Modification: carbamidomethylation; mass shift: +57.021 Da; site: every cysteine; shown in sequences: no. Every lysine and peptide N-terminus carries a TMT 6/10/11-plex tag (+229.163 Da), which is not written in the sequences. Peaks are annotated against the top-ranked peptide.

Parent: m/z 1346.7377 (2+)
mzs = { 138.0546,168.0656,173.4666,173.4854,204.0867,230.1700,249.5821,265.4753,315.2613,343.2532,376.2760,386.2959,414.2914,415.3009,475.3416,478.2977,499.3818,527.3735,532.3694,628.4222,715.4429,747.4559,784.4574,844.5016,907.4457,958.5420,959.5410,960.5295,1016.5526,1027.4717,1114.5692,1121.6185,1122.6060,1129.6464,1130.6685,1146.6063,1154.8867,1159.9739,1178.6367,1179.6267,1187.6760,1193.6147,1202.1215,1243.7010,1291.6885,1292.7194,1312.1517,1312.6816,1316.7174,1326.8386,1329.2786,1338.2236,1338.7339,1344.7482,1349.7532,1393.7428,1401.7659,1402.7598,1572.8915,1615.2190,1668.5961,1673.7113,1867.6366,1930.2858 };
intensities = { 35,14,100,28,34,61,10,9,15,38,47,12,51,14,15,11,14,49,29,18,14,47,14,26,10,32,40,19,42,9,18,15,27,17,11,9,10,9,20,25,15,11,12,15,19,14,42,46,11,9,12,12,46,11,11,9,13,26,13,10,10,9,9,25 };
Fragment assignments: whole tag at 230.1700, b2 at 414.2914, b3 at 527.3735, y5 at 747.4559, y1 at 376.2760, y8 at 1016.5526, y7 at 959.5410, b1 at 343.2532, b7 at 958.5420, y3 at 532.3694, b6 at 844.5016, b9 at 1178.6367, b10 at 1291.6885, b4 at 628.4222, y9 at 1129.6464, y2 at 475.3416, a1 at 315.2613, y11 at 1243.7010, b8 at 1121.6185, a3 at 499.3818, b5 at 715.4429, y13 at 1401.7659, parent-NH3++ at 1338.2236, a2 at 386.2959, y12 at 1344.7482
Likeliest peptide: LAITSENYGLGTGGLGPDSQGVK
Estimated confidence: 0.99
Next best: n/a
Modified residues: only the fixed ones | Elemental formula: C112[13C]8H196N28[15N]2O39 | Precursor mass error: +4.6 ppm | Explained intensity: 47% | Bonds covered: 19 of 22 | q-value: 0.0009 | Protein match: Pherophorin domain-containing protein (CHLRE_04g221450v5, A0A2K3DUA6) | Protein's organism: Chlamydomonas reinhardtii

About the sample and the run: Taxonomy: Chlamydomonas reinhardtii. Conditions of this sample: material: extracellular vesicles from culture medium. Enzymatic digestion was performed using trypsin. Fragmentation by HCD; spectra measured on Orbitrap Fusion.